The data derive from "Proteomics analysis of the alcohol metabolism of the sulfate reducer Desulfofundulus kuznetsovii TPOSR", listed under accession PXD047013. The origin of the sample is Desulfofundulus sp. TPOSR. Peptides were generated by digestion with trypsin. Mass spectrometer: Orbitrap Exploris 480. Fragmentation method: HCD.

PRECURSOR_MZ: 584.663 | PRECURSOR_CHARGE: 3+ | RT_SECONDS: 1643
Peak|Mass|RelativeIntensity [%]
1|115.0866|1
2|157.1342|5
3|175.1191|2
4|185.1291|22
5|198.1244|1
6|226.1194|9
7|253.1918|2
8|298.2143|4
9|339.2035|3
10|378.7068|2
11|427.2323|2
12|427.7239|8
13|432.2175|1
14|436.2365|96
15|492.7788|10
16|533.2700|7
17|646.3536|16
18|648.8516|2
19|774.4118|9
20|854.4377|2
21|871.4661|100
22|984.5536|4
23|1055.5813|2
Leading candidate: AALSLGGTLSGEHGIGIAK
Probability: 0.60
Precursor neutral mass: 1750.967 Da
Peak labels: 115.0866 = a(2), 648.8516 = y(14)(2+)
Another precursor seems to contribute: LAIPQLTQER (2+, m/z 584.84): 175.1191 = y(1), 185.1291 = b(2), 298.2143 = b(3), 432.2175 = y(3), 533.2700 = y(4), 646.3536 = y(5), 774.4118 = y(6), 871.4661 = y(7), 984.5536 = y(8), 1055.5813 = y(9)